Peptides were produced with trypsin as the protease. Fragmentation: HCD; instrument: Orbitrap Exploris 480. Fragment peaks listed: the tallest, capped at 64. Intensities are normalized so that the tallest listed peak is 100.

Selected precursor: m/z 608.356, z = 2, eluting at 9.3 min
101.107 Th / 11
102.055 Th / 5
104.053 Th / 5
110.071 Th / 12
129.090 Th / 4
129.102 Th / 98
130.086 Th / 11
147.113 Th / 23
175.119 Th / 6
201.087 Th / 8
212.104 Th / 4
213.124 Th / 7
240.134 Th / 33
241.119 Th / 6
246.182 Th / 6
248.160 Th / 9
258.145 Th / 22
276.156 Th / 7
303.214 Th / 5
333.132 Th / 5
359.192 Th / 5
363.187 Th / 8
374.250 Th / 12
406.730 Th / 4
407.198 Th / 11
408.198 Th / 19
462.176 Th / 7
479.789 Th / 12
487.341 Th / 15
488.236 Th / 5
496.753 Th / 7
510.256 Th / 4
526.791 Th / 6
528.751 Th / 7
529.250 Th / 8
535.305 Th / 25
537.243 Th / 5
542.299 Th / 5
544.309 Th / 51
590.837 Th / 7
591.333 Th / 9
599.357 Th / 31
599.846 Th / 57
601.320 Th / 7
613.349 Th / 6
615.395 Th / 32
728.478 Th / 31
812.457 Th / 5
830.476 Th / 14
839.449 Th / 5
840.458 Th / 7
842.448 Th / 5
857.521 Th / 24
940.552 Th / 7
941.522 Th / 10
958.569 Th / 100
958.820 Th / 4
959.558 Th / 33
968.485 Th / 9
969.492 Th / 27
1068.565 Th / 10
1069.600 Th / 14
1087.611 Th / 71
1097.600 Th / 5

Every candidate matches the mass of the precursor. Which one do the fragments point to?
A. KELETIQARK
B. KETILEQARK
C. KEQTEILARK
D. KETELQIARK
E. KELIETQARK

Option: D; peptide: KETELQIARK.

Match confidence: confident, 99%
Fragment assignments:
m/z 101.11: a_1
m/z 102.06: imm E
m/z 129.10: y_1-H2O
m/z 130.09: y_1-NH3
m/z 147.11: y_1
m/z 240.13: b_2-H2O
m/z 241.12: b_2-NH3
m/z 258.15: b_2
m/z 303.21: y_2
m/z 359.19: b_3
m/z 374.25: y_3
m/z 479.79: y_8++
m/z 488.24: b_4
m/z 526.79: b_9-NH3++
m/z 535.31: b_9++
m/z 544.31: y_9++
m/z 599.36: precursor-H2O++
m/z 599.85: precursor-NH3++
m/z 601.32: b_5
m/z 615.40: y_5
m/z 728.48: y_6
m/z 857.52: y_7
m/z 940.55: y_8-H2O
m/z 958.57: y_8
m/z 1069.60: b_9
m/z 1087.61: y_9